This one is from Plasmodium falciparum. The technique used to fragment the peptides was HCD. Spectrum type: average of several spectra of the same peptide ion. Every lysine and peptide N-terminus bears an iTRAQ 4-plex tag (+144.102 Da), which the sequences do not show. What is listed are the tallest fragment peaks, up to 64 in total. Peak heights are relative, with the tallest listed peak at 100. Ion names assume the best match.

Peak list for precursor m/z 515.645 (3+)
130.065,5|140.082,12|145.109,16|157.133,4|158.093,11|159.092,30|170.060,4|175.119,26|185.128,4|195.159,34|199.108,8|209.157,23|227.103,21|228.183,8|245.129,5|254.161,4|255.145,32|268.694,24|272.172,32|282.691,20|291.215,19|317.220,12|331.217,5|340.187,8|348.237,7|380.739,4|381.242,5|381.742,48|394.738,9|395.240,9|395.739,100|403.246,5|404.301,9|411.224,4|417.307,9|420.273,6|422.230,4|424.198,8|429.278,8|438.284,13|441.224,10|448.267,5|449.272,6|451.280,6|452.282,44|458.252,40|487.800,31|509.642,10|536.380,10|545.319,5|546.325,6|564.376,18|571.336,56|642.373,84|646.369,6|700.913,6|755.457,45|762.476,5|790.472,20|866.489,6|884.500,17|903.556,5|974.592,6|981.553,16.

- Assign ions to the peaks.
  175.12 (y1), 272.17 (y2), 458.25 (y3), 571.34 (y4), 642.37 (y5), 755.46 (y6), 884.50 (y7), 981.55 (y8), 417.31 (b1), 209.16 (b1²⁺), 564.38 (b2), 282.69 (b2²⁺), 331.22 (b3²⁺), 790.47 (b4), 395.74 (b4²⁺), 903.56 (b5), 452.28 (b5²⁺), 974.59 (b6), 487.80 (b6²⁺), 158.09 (y1-NH3), 254.16 (y2-H2O), 255.15 (y2-NH3), 441.22 (y3-NH3), 866.49 (y7-H2O), 536.38 (a2), 762.48 (a4), 509.64 (precursor-H2O³⁺), 157.13 (internal LA-CO), 185.13 (internal LA), 199.11 (internal PE-CO), 227.10 (internal PE), 245.13 (internal FP), 340.19 (internal PEL), 411.22 (internal PELA), 159.09 (imm W), 145.11 (whole tag)

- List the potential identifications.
  KFPELALWPR
Posterior probability: 0.99
Alternatives: -

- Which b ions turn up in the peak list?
  b1, b2, b3, b4, b5 and b6.

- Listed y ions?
  y1, y2, y3, y4, y5, y6, y7 and y8.

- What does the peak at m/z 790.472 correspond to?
  You are looking at b4 at m/z 790.472, which corresponds to the first 4 residues (KFPE), charge 1+.